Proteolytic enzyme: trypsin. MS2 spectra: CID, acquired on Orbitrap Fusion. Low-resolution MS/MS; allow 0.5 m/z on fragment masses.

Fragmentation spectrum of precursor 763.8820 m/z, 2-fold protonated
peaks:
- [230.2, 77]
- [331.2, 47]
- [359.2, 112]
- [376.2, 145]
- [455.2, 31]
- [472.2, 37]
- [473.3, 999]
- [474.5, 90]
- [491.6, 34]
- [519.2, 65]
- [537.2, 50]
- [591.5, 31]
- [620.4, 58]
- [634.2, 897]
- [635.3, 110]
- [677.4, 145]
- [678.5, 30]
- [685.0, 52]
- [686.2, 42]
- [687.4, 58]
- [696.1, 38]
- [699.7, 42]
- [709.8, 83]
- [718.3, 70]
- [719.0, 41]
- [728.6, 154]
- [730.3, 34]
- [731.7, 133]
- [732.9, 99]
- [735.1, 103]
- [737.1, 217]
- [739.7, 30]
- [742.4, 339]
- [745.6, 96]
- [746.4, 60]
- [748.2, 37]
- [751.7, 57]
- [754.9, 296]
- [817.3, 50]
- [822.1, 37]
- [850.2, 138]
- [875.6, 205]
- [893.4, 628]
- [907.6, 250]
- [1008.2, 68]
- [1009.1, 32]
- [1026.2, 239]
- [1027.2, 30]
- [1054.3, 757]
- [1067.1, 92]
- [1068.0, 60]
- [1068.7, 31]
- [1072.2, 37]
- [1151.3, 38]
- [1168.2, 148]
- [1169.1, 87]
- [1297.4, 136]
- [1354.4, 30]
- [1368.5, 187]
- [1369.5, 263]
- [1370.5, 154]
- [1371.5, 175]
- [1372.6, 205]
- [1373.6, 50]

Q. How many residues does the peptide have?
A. The peptide has 9 residues.

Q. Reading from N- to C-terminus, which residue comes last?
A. Lysine, i.e. K.

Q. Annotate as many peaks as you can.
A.
m/z 376.2: y1 +K(tmt)
m/z 473.3: y2 +P
m/z 620.4: y3 +F
m/z 677.4: y4 +G
m/z 893.4: y6 +ES
m/z 359.2: b1 +(tmt)-E
m/z 519.2: b2 +C(cam)
m/z 634.2: b3 +D
m/z 850.2: b5 +ES
m/z 1054.3: b7 +GF
m/z 455.2: y2-H2O
m/z 331.2: a1
m/z 754.9: precursor-H2O^2
m/z 474.5: y2 13C
m/z 635.3: b3 13C
m/z 678.5: y4 13C

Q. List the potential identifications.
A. (tmt)-EC(cam)DESGFPK(tmt)
Match confidence: high
Also possible: none

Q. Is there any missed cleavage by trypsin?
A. No.

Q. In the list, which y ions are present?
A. y1, y2, y3, y4 and y6.